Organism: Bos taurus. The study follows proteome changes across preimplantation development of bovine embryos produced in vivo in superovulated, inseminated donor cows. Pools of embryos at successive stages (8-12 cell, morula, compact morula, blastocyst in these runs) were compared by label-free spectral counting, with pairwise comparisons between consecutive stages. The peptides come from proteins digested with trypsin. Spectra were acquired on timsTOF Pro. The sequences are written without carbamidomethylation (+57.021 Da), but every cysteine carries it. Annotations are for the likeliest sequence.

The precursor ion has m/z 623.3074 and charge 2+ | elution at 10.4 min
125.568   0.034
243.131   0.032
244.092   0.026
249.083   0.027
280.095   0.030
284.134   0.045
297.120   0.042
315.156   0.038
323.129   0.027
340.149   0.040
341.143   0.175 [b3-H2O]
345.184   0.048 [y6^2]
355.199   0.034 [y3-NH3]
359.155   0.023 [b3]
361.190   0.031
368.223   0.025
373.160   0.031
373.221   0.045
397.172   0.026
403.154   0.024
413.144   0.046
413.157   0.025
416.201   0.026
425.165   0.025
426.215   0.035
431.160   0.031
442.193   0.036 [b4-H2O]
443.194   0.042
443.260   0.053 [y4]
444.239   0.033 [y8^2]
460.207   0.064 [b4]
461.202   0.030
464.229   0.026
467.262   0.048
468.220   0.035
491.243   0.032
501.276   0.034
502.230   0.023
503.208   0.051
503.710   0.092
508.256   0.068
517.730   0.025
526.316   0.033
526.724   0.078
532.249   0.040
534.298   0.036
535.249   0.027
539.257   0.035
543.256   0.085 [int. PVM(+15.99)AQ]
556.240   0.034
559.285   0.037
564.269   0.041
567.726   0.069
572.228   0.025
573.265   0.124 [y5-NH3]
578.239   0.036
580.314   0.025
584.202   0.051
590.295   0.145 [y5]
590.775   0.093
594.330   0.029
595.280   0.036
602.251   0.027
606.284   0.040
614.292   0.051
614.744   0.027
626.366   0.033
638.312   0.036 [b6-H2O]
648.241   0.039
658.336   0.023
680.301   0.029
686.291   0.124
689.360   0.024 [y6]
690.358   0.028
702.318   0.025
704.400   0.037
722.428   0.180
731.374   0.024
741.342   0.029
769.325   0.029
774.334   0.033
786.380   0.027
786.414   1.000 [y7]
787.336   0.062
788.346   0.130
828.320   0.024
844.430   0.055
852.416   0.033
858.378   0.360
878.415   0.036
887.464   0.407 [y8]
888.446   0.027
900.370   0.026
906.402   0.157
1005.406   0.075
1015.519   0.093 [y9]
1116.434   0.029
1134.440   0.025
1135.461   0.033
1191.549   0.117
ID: ETQTPVM(+15.99)AQPK
Match confidence: confident
Lower-ranked matches: none
Modifications: oxidation on M7; Formula: C52H88N14O19S; Calculated mass: 1244.6071 Da; Error: -5.5 ppm; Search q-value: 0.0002; Source protein: Cytoplasmic dynein 1 intermediate chain 2 (DYNC1I2, Q0III3); Residues: 133-143; Species: Bos taurus; Precursor neutral mass: 1244.600 Da; Residues the ladder does not order: E1-T2, A8-K11
Looks chimeric with: IEM(+15.99)ATM(+15.99)GGYSR (2+, m/z 624.27): b2 243.131, b4 461.202, y5 539.257, y6 686.291, y7 787.336, y8 858.378, y9 1005.406